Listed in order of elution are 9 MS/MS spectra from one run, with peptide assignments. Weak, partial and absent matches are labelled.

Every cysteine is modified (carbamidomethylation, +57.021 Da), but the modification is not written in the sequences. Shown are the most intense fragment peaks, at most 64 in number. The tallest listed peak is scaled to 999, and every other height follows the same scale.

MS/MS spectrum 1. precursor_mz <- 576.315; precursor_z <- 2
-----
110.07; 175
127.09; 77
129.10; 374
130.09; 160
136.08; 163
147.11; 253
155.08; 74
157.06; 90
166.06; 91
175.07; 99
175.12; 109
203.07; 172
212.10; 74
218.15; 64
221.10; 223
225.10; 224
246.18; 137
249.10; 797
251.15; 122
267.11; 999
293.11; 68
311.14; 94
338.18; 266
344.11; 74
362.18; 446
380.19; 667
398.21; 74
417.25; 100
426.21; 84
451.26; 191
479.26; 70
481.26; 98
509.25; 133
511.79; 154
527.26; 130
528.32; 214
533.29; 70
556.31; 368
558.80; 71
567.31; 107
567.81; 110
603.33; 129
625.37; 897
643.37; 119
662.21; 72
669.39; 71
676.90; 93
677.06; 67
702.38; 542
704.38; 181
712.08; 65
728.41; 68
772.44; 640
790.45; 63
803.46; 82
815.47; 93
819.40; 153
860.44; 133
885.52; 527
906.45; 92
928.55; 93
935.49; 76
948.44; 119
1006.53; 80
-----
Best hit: EHLFPT[Dehydrated]AQVK (high, 85%)
Formula: C54H82N14O14
Backbone bonds with an ion: 6 of 9
Neutral mass: 1150.615 Da
Order not shown by the fragments: P5-Q8
What each peak is: 110.07 immonium H | 127.09 internal T[Dehydrated]A-28 | 129.10 y1-18 | 130.09 y1-17 | 147.11 y1 | 155.08 internal T[Dehydrated]A | 246.18 y2 | 249.10 b2-18 | 251.15 internal HL | 267.11 b2 | 362.18 b3-18 | 380.19 b3 | 479.26 internal PT[Dehydrated]AQV | 509.25 b4-18 | 511.79 y9^2 | 527.26 b4 | 567.31 precursor-18^2 | 567.81 precursor-18^2 iso1 | 625.37 y6 | 772.44 y7 | 885.52 y8 | 906.45 b8

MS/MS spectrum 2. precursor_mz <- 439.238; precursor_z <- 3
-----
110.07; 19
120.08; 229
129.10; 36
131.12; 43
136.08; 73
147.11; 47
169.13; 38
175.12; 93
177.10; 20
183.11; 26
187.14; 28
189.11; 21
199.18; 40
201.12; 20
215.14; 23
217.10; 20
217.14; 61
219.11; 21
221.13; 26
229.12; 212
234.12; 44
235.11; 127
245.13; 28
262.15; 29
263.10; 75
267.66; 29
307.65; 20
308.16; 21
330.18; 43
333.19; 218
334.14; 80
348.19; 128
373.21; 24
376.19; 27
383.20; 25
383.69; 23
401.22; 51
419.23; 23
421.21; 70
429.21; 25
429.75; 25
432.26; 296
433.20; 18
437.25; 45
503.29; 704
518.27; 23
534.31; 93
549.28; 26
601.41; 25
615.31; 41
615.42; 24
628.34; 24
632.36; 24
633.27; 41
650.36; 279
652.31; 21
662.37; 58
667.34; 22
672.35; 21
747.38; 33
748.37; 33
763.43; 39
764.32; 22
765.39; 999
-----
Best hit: unidentified
Neutral mass: 1314.692 Da

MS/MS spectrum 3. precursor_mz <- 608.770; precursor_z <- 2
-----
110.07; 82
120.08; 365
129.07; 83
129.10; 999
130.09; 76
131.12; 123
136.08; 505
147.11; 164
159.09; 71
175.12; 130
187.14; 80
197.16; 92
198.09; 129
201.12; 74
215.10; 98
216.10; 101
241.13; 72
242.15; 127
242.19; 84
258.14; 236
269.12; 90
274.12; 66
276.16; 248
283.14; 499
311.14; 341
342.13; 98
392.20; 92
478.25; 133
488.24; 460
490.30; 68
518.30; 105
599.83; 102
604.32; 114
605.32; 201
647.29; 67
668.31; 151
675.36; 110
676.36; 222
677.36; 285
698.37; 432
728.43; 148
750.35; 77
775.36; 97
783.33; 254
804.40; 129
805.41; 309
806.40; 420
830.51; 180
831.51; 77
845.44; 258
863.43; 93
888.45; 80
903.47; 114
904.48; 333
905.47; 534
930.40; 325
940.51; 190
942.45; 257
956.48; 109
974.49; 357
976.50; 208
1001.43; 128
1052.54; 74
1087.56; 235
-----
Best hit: AGSAFDFENMK (very high, 99%)
Formula: C53H77N13O18S
Backbone bonds with an ion: 7 of 10
Neutral mass: 1215.525 Da
Order not shown by the fragments: A1-G2, F7-E8, N9-M10
What each peak is: 120.08 immonium F | 129.07 b2 | 129.10 y1-18 | 130.09 y1-17 | 147.11 y1 | 198.09 b3-18 | 216.10 b3 | 269.12 b4-18 | 392.20 y3 | 668.31 y5 | 783.33 y6 | 930.40 y7 | 1001.43 y8

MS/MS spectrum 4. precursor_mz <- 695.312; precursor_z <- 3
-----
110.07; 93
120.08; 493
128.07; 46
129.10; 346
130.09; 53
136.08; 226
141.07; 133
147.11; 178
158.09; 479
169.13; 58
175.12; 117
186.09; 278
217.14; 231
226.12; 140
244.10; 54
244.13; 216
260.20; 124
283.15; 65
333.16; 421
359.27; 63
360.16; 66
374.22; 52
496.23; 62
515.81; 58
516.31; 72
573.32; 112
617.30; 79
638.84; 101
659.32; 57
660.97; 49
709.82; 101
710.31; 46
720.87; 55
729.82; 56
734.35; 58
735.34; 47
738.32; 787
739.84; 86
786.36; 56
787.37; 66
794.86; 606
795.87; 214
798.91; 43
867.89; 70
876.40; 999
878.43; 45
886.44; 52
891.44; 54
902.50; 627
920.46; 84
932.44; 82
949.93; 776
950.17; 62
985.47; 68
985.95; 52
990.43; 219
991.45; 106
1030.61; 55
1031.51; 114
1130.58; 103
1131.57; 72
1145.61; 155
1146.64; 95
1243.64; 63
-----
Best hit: no confident match
Neutral mass: 2082.914 Da

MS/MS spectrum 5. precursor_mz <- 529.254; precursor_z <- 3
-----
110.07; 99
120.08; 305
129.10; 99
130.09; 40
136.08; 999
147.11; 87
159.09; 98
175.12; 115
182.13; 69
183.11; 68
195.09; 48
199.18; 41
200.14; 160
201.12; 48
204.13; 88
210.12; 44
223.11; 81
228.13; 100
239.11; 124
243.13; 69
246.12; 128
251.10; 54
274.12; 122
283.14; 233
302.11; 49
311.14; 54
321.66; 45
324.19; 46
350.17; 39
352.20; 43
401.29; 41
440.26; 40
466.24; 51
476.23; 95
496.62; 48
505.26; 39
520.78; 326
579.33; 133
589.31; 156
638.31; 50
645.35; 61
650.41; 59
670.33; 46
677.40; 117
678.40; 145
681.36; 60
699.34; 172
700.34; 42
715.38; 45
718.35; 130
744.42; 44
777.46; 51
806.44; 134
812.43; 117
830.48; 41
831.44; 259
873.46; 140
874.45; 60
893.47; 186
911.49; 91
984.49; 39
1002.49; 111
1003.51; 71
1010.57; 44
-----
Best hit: YFSWEGTFQHVGK (high, 90%)
Formula: C76H100N18O20
Backbone bonds with an ion: 7 of 12
Neutral mass: 1584.740 Da
Order not shown by the fragments: Y1-F2, S3-W4, G6-T7, F8-Q9, H10-V11
What each peak is: 110.07 immonium H | 120.08 immonium F | 129.10 y1-18 | 130.09 y1-17 | 136.08 immonium Y | 147.11 y1 | 159.09 immonium W | 204.13 y2 | 283.14 a2 | 311.14 b2 | 440.26 y4 | 638.31 y11^2 | 715.38 y6 | 873.46 y8 | 984.49 y9-18 | 1002.49 y9

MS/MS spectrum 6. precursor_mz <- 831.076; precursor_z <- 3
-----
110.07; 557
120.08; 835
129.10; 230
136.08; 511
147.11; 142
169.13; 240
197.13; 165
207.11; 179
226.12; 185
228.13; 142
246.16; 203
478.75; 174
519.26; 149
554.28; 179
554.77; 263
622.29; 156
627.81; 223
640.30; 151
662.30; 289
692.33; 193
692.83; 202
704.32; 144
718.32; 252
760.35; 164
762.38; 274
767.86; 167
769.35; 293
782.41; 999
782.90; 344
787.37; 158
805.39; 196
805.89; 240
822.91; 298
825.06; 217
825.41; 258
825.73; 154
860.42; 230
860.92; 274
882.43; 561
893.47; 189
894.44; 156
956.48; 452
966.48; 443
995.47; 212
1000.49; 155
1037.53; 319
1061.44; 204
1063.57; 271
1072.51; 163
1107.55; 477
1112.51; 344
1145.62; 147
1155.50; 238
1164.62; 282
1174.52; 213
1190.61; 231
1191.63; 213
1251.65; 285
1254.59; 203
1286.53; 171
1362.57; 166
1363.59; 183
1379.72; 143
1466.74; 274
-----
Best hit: SGTIGSHELPGAFEAAGFHLNEHL (high, 90%)
Formula: C111H163N31O35
Backbone bonds with an ion: 9 of 23
Neutral mass: 2490.206 Da
Order not shown by the fragments: S1-H7, P10-A12, G17-F18, H19-L24
What each peak is: 110.07 immonium H | 120.08 immonium F | 226.12 internal PGA | 519.26 y9^2 | 554.28 b12^2 | 554.77 y10^2 | 622.29 b7-18 | 627.81 b13^2 | 640.30 b7 | 692.33 b14^2 | 692.83 y12^2 | 762.38 y6 | 769.35 b8 | 805.39 y15^2 | 805.89 y15^2 iso1 | 825.06 precursor-18^3 | 825.41 precursor-17^3 | 882.43 b9 | 966.48 y8 | 1037.53 y9 | 1107.55 b12 | 1254.59 b13

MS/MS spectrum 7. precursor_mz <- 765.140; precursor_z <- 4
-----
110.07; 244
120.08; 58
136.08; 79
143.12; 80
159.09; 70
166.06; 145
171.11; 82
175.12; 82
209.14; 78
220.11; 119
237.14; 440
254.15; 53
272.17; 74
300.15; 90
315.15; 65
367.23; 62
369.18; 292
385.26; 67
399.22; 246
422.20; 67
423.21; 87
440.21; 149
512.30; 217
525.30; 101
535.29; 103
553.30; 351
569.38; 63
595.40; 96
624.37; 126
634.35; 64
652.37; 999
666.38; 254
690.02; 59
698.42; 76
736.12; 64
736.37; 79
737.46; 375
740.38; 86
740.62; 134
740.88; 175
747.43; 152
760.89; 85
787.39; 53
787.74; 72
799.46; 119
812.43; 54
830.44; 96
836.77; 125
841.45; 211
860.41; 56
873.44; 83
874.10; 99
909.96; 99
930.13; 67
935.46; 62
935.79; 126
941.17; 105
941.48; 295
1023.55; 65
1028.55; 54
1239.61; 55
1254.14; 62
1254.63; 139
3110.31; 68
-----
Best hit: VHWQFGQLDQHPIDGYLSHTELAPLR (high, 90%)
Formula: C140H205N39O39
Backbone bonds with an ion: 13 of 25
Neutral mass: 3056.531 Da
Order not shown by the fragments: F5-Q10, P12-I13, D14-L17, S18-H19, L22-A23, P24-L25
What each peak is: 110.07 immonium H | 120.08 immonium F | 136.08 immonium Y | 159.09 immonium W | 175.12 y1 | 209.14 a2 | 237.14 b2 | 369.18 b6-18^2 | 385.26 y3 | 423.21 b3 | 569.38 y5 | 698.42 y6 | 736.37 y13^2 | 740.38 y25^4 | 760.89 precursor-17^4 | 787.39 b20^3 | 799.46 y7 | 841.45 y15^2 | 909.96 y16^2 | 1023.55 y9 | 1239.61 b10 | 1254.14 y22^2

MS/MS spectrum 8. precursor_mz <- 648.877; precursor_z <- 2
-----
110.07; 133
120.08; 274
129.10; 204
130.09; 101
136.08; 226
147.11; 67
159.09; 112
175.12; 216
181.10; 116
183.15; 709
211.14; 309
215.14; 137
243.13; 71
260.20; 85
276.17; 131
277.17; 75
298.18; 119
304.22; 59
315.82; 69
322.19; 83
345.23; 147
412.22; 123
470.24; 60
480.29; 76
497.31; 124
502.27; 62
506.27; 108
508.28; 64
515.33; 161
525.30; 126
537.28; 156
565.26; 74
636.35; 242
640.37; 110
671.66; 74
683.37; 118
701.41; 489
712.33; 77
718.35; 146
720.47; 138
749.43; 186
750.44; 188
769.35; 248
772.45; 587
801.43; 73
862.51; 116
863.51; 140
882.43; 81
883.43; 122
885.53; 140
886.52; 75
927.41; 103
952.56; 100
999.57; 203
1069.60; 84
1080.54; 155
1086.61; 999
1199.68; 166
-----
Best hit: PLSNLAWAVAVR (very high, 99%)
Formula: C60H97N17O15
Backbone bonds with an ion: 9 of 11
Neutral mass: 1295.739 Da
Order not shown by the fragments: A8-V9, A10-V11
What each peak is: 159.09 immonium W | 175.12 y1 | 183.15 a2 | 211.14 b2 | 298.18 b3 | 345.23 y3 | 412.22 b4 | 497.31 a5 | 508.28 b5-17 | 515.33 y5 | 525.30 b5 | 701.41 y6 | 772.45 y7 | 885.53 y8 | 999.57 y9 | 1086.61 y10 | 1199.68 y11

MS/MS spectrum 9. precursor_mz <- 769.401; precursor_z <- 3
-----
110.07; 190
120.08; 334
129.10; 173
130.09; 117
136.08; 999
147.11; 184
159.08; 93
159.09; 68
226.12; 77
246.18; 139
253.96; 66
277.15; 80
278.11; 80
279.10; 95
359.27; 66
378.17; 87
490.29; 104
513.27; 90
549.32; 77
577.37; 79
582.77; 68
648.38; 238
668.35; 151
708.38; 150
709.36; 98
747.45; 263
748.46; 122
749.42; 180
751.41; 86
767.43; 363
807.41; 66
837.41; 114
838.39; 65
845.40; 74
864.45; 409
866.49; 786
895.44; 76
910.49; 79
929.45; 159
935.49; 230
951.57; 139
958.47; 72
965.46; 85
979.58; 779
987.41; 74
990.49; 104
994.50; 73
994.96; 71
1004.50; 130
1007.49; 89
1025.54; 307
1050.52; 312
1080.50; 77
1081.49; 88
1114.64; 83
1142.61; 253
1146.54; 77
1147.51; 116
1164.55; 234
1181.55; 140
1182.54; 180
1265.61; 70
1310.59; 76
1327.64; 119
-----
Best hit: IWRPDVVLYNN[Deamidated]ADGDFAIVK (high, 95%)
Formula: C107H160N26O31
Backbone bonds with an ion: 13 of 19
Neutral mass: 2305.181 Da
Order not shown by the fragments: I1-D5, G14-D15, F16-A17
What each peak is: 120.08 immonium F | 129.10 y1-18 | 130.09 y1-17 | 136.08 immonium Y | 147.11 y1 | 159.09 immonium W | 246.18 y2 | 277.15 internal LY | 278.11 internal YN | 359.27 y3 | 490.29 b8^2 | 577.37 y5 | 668.35 b5 | 749.42 y7 | 767.43 b6 | 864.45 y8 | 866.49 b7 | 935.49 y9 | 965.46 b17-18^2 | 979.58 b8 | 1050.52 y10 | 1146.54 y11-18 | 1147.51 y11-17 | 1164.55 y11 | 1310.59 y12-17 | 1327.64 y12

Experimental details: organism=Mus musculus. Nuclear/cytoplasmic protein kit extraction, sonication, acetone precipitation, trypsin digestion, DTT/IAA; nanoLC (EASY-nLC 1200, 25 cm C18, 90 min gradient) on Orbitrap Exploris 480 with FAIMS (-45/-65 V), DDA top-25 HCD. Sample conditions: material: primary myoblasts; genotype: floxed control (Tnf flox); time: 2 days differentiation; extract: cytoplasmic protein fraction. Proteins were digested with trypsin. Note that the data were acquired on Orbitrap Exploris 480 with HCD fragmentation.